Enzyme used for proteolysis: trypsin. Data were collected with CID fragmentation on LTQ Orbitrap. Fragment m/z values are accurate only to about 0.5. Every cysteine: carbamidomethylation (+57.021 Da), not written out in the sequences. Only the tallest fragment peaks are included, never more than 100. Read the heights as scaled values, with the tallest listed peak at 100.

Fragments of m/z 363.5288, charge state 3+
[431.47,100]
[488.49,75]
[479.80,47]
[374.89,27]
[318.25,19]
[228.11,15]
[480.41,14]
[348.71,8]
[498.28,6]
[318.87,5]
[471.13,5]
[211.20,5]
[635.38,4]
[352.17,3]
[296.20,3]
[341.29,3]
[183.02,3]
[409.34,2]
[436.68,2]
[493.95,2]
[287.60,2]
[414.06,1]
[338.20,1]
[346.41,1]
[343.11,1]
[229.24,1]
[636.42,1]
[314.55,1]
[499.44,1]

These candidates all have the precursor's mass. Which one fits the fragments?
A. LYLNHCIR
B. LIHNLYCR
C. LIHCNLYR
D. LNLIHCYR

Choice D (LNLIHCYR).

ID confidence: very high, 99%
Interpreted peaks: 211.20 b2-NH3, 228.11 b2, 296.20 b5(2+), 318.25 y4(2+), 341.29 b3, 374.89 y5(2+), 431.47 y6(2+), 488.49 y7(2+), 498.28 y3, 499.44 y3 13C, 635.38 y4, 636.42 y4 13C